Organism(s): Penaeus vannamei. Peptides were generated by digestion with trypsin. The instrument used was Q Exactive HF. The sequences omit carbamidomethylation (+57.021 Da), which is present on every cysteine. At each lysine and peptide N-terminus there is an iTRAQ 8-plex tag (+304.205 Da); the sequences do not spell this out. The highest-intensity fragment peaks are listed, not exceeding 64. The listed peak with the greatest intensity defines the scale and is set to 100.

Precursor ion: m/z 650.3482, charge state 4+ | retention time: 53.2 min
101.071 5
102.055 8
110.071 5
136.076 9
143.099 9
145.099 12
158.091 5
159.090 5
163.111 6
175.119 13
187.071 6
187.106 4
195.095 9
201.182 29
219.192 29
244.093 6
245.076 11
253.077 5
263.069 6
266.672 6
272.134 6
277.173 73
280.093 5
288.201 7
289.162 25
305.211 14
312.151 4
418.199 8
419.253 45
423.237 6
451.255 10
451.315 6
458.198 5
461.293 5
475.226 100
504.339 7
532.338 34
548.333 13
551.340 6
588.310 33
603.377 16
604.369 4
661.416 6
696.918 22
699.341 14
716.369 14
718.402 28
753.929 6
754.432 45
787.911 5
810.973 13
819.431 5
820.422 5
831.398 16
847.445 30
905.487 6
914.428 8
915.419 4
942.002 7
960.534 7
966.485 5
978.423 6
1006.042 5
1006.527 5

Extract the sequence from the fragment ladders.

From precursor m/z 650.3482 and charge 4+, the neutral mass comes to 2597.364 Da.

y-ion ladder, read starting at the C-terminus, from H2O plus a proton (19.018):
y1 175.119: +156.101 = R
y(n) 289.162: +114.043 = a mass that would fit N, or G + G
y(n) 418.199: +129.037 = E
y(n) 475.226: +57.027 = G
y(n) 588.310: +113.084 = L/I
y(n) 716.369: +128.059 = Q
y(n) 831.398: +115.029 = D
y(n) 978.423: +147.025 = M(+15.99)
Delta mass, final y ion to intact peptide (MH+): 1619.95 = residues not identified by this step

We read the b series from the N-terminus, starting from a proton (1.007):
b1 419.253: +418.246 = N with the terminal +304.21
b2 532.338: +113.085 = L/I
b3 603.377: +71.039 = A
b4 718.402: +115.025 = D
b5 847.445: +129.043 = E
b6 960.534: +113.089 = L/I

b 960.534 plus y 978.423 differs from the neutral mass plus two protons by 660.42 = residues not identified by this step

That gives NLADEL(660.42 Da)M(+15.99)DQLGE(114.043 Da)R; these steps do not settle the rest. L = Leu or Ile.

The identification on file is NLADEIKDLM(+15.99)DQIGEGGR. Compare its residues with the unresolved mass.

660.42: K(+304.21)DL, 660.411 by calculation
114.043: GG, 114.043 by calculation
Peptide mass: 2597.358 Da (calculated).

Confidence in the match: high, 99%
Peak identities:
- y5, 475.226
- b8^2, 754.432
- b1, 419.253
- b2, 532.338
- y6, 588.310
- b5, 847.445
- b4, 718.402
- y3, 289.162
- b7^2, 696.918
- b3, 603.377
- y8, 831.398
- y7, 716.369
- y7-NH3, 699.341
- tag ion, 305.211
- y1, 175.119
- b9^2, 810.973
- internal KD, 548.333
- internal DE, 245.076
- imm. E, 102.055
- y4, 418.199
- y9-CH4SO, 914.428
- a2, 504.339
- b11^2, 942.002
- b6, 960.534
- y9, 978.423
- internal IKD, 661.416
- internal M(+15.99)D, 263.069
- y3-NH3, 272.134
- internal AD, 187.071
- internal DQ, 244.093
- y1-NH3, 158.091
- b12^2, 1006.042
- y5-NH3, 458.198
- imm. Q, 101.071